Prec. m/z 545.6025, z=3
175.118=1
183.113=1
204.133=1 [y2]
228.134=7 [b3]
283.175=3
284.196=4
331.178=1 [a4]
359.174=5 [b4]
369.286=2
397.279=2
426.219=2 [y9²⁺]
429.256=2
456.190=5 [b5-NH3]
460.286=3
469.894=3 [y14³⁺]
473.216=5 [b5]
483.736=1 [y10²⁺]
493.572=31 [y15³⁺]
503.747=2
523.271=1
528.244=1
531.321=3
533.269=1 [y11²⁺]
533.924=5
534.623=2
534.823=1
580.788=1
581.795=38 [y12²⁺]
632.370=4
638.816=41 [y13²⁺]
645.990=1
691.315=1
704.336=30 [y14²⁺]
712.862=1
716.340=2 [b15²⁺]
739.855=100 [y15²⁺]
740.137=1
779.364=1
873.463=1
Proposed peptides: {"GVAMNPVDHPLGGGEGK": "confident"}
Mods: none | Molecular formula: C69H111N21O23S | Theoretical neutral mass: 1633.7882 Da | Bonds covered: 8 of 16 | Measured neutral mass: 1633.786 Da

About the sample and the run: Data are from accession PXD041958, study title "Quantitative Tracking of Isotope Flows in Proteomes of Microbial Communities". Experimental condition: organism: acid mine drainage microbial community; material: biofilm; time: time point 0; setting: laboratory bioreactor, 40 °C, aerobic. Proteolysis: trypsin. Instrument: LTQ Orbitrap Velos (fragmentation by CID).